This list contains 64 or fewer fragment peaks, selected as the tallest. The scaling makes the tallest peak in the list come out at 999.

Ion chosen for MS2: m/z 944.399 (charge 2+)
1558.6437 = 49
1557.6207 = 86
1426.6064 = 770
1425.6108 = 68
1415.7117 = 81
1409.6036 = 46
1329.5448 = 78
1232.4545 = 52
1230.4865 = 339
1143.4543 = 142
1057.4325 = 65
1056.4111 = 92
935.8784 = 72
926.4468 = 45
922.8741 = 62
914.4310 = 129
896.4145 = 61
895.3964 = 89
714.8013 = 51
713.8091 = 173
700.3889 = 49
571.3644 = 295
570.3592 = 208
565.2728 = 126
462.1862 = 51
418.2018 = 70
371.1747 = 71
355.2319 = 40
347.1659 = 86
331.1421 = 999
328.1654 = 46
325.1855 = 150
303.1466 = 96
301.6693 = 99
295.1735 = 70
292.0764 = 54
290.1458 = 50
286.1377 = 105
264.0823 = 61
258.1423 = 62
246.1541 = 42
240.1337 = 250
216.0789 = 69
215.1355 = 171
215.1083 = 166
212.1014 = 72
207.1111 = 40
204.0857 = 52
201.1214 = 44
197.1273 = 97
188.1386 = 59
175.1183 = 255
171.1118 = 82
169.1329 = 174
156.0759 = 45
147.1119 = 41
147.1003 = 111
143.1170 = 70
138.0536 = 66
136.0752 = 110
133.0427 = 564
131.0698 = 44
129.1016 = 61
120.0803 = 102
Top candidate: unassigned

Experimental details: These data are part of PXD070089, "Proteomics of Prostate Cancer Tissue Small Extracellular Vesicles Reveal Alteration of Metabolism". Origin (species): Mus musculus. Experimental condition: material: prostate tissue small extracellular vesicles; extract: ultracentrifugation with iodixanol density cushion. The enzyme used for digestion was trypsin. Fragment spectra were generated by HCD and measured on Q Exactive HF.